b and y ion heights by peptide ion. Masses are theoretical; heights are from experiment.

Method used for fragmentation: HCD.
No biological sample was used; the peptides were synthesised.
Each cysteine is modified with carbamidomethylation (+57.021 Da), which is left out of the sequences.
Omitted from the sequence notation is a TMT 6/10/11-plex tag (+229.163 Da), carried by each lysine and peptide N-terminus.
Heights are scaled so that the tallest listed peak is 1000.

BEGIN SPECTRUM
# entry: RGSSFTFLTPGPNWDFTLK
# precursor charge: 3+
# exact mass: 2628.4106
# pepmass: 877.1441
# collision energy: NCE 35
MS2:
> 376.2757  1000 (y1+)
> 382.7163  40 (b5++)
> 386.2713  100 (b1+)
> 433.2401  320 (b6++)
> 489.3598  560 (y2+)
> 506.7743  610 (b7++)
> 530.3248  30 (b3+)
> 563.3163  450 (b8++)
> 590.4075  670 (y3+)
> 613.8402  280 (b9++)
> 625.3425  110 (y8++)
> 653.8533  50 (y9++)
> 662.3666  120 (b10++)
> 690.8773  60 (b11++)
> 702.3797  280 (y10++)
> 737.4759  840 (y4+)
> 764.4252  60 (b5+)
> 796.4252  30 (b13++)
> 852.5028  780 (y5+)
> 865.4730  260 (b6+)
> 946.9783  50 (b15++)
> 1012.5413  450 (b7+)
> 1038.5822  310 (y6+)
> 1125.6254  260 (b8+)
> 1152.6251  160 (y7+)
> 1226.6731  390 (b9+)
> 1249.6779  100 (y8+)
> 1306.6993  210 (y9+)
> 1380.7473  150 (b11+)
> 1403.7521  360 (y10+)
> 1591.8430  40 (b13+)
END SPECTRUM

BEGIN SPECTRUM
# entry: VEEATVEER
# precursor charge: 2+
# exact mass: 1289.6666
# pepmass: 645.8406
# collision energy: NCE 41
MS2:
> 175.1190  1000 (y1+)
> 304.1616  930 (y2+)
> 329.2386  310 (b1+)
> 433.2041  80 (y3+)
> 458.2812  270 (b2+)
> 532.2725  60 (y4+)
> 587.3238  410 (b3+)
> 633.3203  50 (y5+)
> 658.3609  450 (b4+)
> 704.3574  250 (y6+)
> 759.4086  630 (b5+)
> 833.4000  180 (y7+)
> 858.4770  180 (b6+)
> 962.4425  260 (y8+)
> 987.5196  210 (b7+)
END SPECTRUM

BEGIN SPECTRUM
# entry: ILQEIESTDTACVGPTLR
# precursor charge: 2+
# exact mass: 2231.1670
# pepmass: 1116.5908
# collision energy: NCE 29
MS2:
> 175.1190  250 (y1+)
> 343.2543  1000 (b1+)
> 456.3383  680 (b2+)
> 486.3035  110 (y4+)
> 543.3250  340 (y5+)
> 584.3969  460 (b3+)
> 642.3933  70 (y6+)
> 713.4395  680 (b4+)
> 802.4240  110 (y7+)
> 826.5236  450 (b5+)
> 873.4611  90 (y8+)
> 955.5662  430 (b6+)
> 974.5088  830 (y9+)
> 1042.5981  170 (b7+)
> 1089.5358  170 (y10+)
> 1143.6459  60 (b8+)
> 1190.5834  150 (y11+)
> 1258.6729  540 (b9+)
> 1277.6155  480 (y12+)
> 1359.7205  50 (b10+)
> 1406.6581  490 (y13+)
> 1430.7576  120 (b11+)
> 1519.7421  330 (y14+)
> 1590.7882  130 (b12+)
> 1648.7847  230 (y15+)
> 1689.8567  150 (b13+)
> 1776.8433  210 (y16+)
> 1889.9274  370 (y17+)
> 1944.9785  50 (b16+)
END SPECTRUM

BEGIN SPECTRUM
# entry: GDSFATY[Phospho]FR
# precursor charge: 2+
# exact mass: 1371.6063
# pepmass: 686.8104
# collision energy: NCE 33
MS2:
> 175.1190  750 (y1+)
> 287.1917  120 (b1+)
> 322.1874  90 (y2+)
> 402.2186  1000 (b2+)
> 489.2506  160 (b3+)
> 565.2170  70 (y3+)
> 636.3190  290 (b4+)
> 666.2647  150 (y4+)
> 707.3562  430 (b5+)
> 737.3018  200 (y5+)
> 808.4039  240 (b6+)
> 884.3702  110 (y6+)
> 971.4023  490 (y7+)
> 1051.4335  150 (b7+)
> 1086.4292  70 (y8+)
> 1198.5020  180 (b8+)
END SPECTRUM

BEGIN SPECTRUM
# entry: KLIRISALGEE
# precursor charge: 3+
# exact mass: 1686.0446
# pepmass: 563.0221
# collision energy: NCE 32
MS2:
> 148.0604  1000 (y1+)
> 277.1030  67 (y2+)
> 294.2177  111 (b1++)
> 334.1245  89 (y3+)
> 350.7597  67 (b2++)
> 407.3018  44 (b3++)
> 447.2086  22 (y4+)
> 485.3523  89 (b4++)
> 585.4103  111 (b6++)
> 620.9289  356 (b7++)
> 677.4709  422 (b8++)
> 705.9817  511 (b9++)
> 770.5030  533 (b10++)
END SPECTRUM